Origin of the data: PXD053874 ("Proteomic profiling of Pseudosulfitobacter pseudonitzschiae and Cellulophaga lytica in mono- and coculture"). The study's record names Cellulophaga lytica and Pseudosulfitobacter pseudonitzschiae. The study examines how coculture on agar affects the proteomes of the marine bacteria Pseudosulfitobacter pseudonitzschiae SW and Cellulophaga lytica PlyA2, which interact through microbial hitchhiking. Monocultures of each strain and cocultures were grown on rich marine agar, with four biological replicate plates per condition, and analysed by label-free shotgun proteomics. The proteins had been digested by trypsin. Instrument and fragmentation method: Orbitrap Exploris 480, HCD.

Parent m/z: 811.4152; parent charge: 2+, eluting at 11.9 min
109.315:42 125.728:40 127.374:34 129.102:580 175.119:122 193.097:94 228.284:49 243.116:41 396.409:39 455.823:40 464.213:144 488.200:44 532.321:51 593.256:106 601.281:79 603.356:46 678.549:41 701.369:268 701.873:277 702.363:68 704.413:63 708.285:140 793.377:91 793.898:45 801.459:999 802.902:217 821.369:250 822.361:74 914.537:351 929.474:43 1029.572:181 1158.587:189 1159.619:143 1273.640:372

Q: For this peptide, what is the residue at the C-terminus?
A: Arginine [R].

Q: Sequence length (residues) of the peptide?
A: A total of 14 residues.

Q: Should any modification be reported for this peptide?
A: No, none to report.

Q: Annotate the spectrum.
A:
* 175.119 = y1
* 532.321 = y4
* 603.356 = y5
* 704.413 = y6
* 801.459 = y7
* 914.537 = y8
* 1029.572 = y9
* 1273.640 = y11
* 701.369 = y12 2+
* 464.213 = b4
* 593.256 = b5
* 708.285 = b6
* 821.369 = b7
* 193.097 = a2
* 793.377 = a7
* 802.902 = precursor-NH3 2+
* 488.200 = KDED internal
* 701.873 = y12 2+ M+1

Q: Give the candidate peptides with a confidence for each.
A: GYKDEDLPTATQKR
Match confidence: 99%
Other contenders: none close

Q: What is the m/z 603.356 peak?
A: The ion y5 gives the peak at m/z 603.356; it corresponds to the last 5 residues (ATQKR), charge 1+.

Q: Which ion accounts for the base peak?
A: What appears at m/z 801.459 is y7, namely the last 7 residues (PTATQKR), charge 1+.

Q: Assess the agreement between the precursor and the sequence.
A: Calc. m/z 811.4127, error +3.1 ppm.

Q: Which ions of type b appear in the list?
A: b4, b5, b6 and b7.